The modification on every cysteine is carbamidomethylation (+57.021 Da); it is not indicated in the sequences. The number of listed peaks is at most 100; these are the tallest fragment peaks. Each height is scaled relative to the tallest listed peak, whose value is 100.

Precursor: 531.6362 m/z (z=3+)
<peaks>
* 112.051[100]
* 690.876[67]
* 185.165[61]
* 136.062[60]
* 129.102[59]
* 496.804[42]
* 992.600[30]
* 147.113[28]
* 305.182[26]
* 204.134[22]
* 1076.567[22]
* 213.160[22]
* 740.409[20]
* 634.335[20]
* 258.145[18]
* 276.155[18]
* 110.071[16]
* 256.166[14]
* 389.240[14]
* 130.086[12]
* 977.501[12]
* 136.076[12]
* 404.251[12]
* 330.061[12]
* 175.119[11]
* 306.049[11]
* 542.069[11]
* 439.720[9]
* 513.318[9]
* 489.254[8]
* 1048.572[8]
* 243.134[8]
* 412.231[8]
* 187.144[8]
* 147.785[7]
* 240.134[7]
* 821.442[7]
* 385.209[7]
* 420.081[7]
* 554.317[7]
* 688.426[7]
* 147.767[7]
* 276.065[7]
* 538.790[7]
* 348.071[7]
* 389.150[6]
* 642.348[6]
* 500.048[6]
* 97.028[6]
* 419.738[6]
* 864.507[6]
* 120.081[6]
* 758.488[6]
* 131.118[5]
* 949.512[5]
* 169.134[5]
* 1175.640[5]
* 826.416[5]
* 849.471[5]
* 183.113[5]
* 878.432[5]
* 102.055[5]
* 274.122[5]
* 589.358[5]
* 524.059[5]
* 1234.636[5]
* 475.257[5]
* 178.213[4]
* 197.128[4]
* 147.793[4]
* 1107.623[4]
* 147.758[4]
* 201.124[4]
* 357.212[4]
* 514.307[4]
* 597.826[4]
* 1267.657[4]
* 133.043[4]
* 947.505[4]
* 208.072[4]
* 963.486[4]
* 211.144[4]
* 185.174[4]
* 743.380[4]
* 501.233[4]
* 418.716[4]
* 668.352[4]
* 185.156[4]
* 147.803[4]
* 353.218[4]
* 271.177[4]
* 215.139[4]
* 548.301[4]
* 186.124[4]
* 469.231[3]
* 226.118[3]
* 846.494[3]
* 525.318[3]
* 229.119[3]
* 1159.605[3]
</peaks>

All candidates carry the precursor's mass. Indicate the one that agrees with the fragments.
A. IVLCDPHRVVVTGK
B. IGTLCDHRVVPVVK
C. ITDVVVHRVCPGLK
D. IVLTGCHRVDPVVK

A fits best. In terms of matched b and y ions, the counts are 14 for A, 2 for B, 3 for C and 6 for D.

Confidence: 0.99
Ions assigned:
- imm. H, 110.071
- y1-H2O, 129.102
- y1-NH3, 130.086
- imm. C(cam), 133.043
- y1, 147.113
- a2, 185.165
- y2-H2O, 186.124
- y2, 204.134
- b2, 213.160
- internal VTG-H2O, 240.134
- internal VTG, 258.145
- y3, 305.182
- internal VVTG, 357.212
- internal LCD, 389.150
- y4, 404.251
- y9++, 496.804
- y10++, 554.317
- internal PHRVV, 589.358
- y11++, 634.335
- internal PHRVVV, 688.426
- y12++, 690.876
- y13++, 740.409
- y7, 758.488
- y9, 992.600
- y10, 1107.623
- y11, 1267.657